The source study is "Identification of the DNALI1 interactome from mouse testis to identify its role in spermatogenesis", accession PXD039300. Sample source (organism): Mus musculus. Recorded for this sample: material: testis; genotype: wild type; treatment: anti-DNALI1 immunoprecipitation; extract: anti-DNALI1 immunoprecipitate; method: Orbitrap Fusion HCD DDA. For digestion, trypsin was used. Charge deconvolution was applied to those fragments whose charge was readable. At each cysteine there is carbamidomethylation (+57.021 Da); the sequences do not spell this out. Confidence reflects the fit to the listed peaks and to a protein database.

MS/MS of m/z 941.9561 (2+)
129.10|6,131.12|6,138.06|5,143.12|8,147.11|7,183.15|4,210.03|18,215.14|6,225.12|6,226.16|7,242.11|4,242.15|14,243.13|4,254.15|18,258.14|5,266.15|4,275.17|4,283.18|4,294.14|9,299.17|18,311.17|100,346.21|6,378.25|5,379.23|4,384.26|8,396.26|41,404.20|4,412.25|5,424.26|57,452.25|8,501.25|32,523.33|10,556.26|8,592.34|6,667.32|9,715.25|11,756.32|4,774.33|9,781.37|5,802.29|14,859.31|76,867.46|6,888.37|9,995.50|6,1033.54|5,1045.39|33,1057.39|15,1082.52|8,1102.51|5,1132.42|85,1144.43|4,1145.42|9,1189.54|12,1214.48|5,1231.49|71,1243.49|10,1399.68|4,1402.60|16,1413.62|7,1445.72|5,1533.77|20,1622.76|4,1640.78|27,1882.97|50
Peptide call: LEPSGPISTINP(+15.99)CPPCK
Certainty: possible
Alternative assignments: none found
Neutral mass: 1881.898 Da
What each peak is: 147.11 y1, 404.20 y3, 501.25 y4, 774.33 y6, 888.37 y7, 1102.51 y9, 1189.54 y10, 1399.68 y12, 1640.78 y15, 243.13 b2, 129.10 y1-H2O, 1622.76 y15-H2O, 225.12 b2-H2O, 215.14 a2